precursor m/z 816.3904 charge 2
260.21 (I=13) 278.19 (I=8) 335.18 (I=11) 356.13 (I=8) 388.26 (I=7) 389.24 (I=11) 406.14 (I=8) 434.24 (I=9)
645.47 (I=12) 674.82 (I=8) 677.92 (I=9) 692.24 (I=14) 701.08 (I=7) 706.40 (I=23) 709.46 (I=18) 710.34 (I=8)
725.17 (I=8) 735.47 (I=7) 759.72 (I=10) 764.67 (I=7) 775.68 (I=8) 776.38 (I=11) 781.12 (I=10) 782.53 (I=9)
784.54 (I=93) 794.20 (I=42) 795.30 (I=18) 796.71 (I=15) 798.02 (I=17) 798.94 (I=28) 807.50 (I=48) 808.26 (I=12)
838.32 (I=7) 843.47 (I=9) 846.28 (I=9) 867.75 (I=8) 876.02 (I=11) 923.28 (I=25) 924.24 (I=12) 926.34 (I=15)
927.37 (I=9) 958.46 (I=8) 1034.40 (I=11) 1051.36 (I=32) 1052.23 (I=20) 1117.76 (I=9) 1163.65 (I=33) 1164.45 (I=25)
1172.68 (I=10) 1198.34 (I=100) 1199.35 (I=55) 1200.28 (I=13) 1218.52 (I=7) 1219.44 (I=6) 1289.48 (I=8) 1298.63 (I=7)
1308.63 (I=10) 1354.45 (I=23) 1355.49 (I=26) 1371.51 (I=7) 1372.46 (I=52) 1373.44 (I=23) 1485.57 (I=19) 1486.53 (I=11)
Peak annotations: 260.21 (y2 +IK); 706.40 (y6); 843.47 (y7 +H); 958.46 (y8 +D); 1218.52 (y10 +LM[+15.9949]); 1289.48 (y11 +A); 645.47 (y11^2); 926.34 (b8); 1372.46 (b12); 1485.57 (b13 +I); 1354.45 (b12-H2O); 1355.49 (b12-NH3); 807.50 (precursor-H2O^2); 927.37 (b8 M+1); 1219.44 (y10 M+1); 1373.44 (b12 M+1); 1486.53 (b13 M+1)
Ranking:
* NVEALM[+15.9949]DHPSFDIK [confident, 99%]
Formula: C71H110N18O24S
Monoisotopic mass: 1630.7661 Da
Mass error: +0.1 ppm
Intensity explained: 27%
Precursor neutral mass: 1630.766 Da

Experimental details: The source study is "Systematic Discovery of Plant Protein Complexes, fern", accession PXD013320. The material is from Ceratopteris richardii. Conditions of this sample: run type: fraction series; material: frond extract; extract: native extract, size exclusion chromatography. Protein digestion was performed with trypsin. Which instrument? Orbitrap Fusion. Low-resolution MS/MS; allow 0.5 m/z on fragment masses.